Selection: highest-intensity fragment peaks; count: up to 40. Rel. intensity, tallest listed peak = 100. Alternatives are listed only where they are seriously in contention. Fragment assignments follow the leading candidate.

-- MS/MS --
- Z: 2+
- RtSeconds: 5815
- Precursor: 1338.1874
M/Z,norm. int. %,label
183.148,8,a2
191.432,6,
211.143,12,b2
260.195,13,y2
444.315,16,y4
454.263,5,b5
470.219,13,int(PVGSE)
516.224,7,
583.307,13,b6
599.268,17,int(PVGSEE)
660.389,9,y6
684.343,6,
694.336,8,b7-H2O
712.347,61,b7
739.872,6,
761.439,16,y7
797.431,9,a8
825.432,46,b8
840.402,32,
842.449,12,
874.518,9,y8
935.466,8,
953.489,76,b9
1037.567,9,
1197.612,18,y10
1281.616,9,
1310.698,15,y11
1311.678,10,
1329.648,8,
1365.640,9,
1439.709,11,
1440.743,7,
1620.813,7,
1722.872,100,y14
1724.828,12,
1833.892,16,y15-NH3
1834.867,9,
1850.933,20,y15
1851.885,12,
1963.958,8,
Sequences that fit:
1. IPVGSEEIQPWELC[+57.0215]YLTTDAIIK - 99%
Modified residues: carbamidomethylation on C14
Precursor mass error: +1.4 ppm
Matched intensity: 73%
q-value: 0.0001
Neutral mass: 2674.360 Da

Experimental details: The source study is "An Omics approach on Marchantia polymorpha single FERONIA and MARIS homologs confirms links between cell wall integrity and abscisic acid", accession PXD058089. The sample derives from Marchantia polymorpha. Experimental condition: run type: fraction series; material: thallus with rhizoids; pooled conditions: Tak-1, Tak-2, Mpfer-1, Mpmri-1; extract: strong cation exchange fractionation; fraction: SCX fraction 7. Digestion of the proteins employed trypsin. Acquired on Q Exactive Plus with HCD.